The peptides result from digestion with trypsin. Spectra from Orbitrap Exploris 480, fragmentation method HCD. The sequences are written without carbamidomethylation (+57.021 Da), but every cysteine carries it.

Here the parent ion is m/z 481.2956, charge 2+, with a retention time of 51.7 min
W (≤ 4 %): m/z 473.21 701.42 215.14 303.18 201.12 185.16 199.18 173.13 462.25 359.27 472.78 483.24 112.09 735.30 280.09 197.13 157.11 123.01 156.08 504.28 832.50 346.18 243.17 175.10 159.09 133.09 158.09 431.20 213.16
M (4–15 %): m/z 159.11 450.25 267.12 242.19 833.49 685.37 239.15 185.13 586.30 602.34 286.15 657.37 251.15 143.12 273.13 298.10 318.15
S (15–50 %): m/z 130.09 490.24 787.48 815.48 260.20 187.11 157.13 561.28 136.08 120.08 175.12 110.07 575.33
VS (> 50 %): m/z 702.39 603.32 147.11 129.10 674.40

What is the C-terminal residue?
Lysine, i.e. K.

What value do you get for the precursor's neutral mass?
From (m/z − 1.00728) × 2 we get 960.577 Da.

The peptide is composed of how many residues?
Peptide length = 8 residues.

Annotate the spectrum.
112.09	imm R-NH3
120.08	imm F
129.10	y1-H2O
130.09	y1-NH3
147.11	y1
185.16	internal IV-CO
213.16	internal IV
242.19	y2-H2O
243.17	y2-NH3
260.20	y2
359.27	y3
462.25	a4
472.78	prec-NH3^2+
473.21	b4-NH3
490.24	b4
575.33	a5
586.30	b5-NH3
603.32	b5
674.40	a6
685.37	b6-NH3
702.39	b6
787.48	a7
815.48	b7

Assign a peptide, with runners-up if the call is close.
RFGEIVLK (99%)

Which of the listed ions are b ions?
b4, b5, b6 and b7.

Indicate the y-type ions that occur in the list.
y1, y2 and y3.

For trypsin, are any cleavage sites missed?
The enzyme failed to cut after R1, giving a count of 1.